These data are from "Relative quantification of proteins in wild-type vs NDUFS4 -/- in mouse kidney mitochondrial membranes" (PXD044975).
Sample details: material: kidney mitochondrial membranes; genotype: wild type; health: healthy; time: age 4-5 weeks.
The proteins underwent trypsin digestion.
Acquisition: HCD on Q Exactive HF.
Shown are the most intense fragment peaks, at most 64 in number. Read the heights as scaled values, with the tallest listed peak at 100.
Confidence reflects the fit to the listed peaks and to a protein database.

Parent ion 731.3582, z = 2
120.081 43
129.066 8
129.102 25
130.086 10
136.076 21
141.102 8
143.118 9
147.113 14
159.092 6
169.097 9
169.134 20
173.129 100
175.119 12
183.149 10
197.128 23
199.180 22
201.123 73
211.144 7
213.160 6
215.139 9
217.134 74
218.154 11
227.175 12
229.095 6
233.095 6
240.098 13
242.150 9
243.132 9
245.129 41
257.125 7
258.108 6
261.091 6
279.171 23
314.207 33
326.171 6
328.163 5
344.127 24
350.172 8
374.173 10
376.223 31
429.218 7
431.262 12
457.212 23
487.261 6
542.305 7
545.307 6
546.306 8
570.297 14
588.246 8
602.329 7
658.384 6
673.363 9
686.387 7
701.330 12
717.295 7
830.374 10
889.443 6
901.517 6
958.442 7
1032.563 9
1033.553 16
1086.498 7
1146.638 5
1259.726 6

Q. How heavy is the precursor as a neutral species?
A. Evaluating 2 × (m/z − 1.00728) gives 1460.702 Da.

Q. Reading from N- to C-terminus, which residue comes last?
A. Leucine or isoleucine [L/I].

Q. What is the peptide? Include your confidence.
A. {"IPMDIMEQQPFL": 0.99}

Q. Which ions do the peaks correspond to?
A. 279.17 y2+ | 376.22 y3+ | 211.14 b2+ | 457.21 b4+ | 570.30 b5+ | 701.33 b6+ | 830.37 b7+ | 958.44 b8+ | 1086.50 b9+ | 487.26 y4-NH3+ | 183.15 a2+ | 429.22 a4+ | 542.31 a5+ | 120.08 imm F

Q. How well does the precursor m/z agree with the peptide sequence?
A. Against the calculated m/z of 731.3595, the error is -1.7 ppm.